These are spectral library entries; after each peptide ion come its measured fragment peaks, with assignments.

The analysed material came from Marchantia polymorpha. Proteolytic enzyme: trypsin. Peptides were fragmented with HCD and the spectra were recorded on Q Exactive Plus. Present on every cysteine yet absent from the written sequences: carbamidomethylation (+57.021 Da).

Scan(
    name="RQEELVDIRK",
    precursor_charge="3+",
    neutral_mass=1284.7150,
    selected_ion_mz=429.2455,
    peaks=[(101.071, 5, "imm. Q"), (102.055, 13, "imm. E"), (110.071, 8), (112.087, 3, "imm. R-NH3"), (115.087, 9), (120.081, 12), (129.102, 17, "y1-H2O+"), (130.086, 5, "y1-NH3+"), (136.075, 7), (143.118, 18), (147.112, 7, "y1+"), (149.044, 4), (167.055, 13), (171.112, 6), (173.128, 5), (175.118, 17), (185.164, 5), (197.128, 3), (198.123, 7), (201.123, 11), (204.134, 8), (208.652, 6, "y3++"), (213.160, 3), (225.043, 3), (226.118, 14), (266.123, 4), (275.047, 3), (285.165, 4, "b2+"), (286.149, 8), (288.202, 14), (303.212, 4, "y2+"), (315.698, 6, "y5++"), (319.160, 5), (341.015, 6), (343.208, 5), (359.027, 100), (373.187, 4), (383.143, 3), (385.216, 3, "internal-DIR"), (388.690, 6), (392.147, 4), (397.203, 11), (398.658, 4), (403.229, 11), (413.675, 4), (414.210, 14, "b3+"), (416.296, 31, "y3+"), (419.679, 5), (421.218, 3), (434.184, 5), (485.217, 3), (515.257, 8, "a4+"), (531.323, 38, "y4+"), (543.250, 49, "b4+"), (568.286, 21), (628.336, 6, "a5+"), (629.408, 4), (630.392, 16, "y5+"), (632.283, 15), (656.334, 28, "b5+"), (679.323, 4), (687.259, 11), (696.353, 13), (760.344, 8)]
)
Estimated confidence: secure, 99%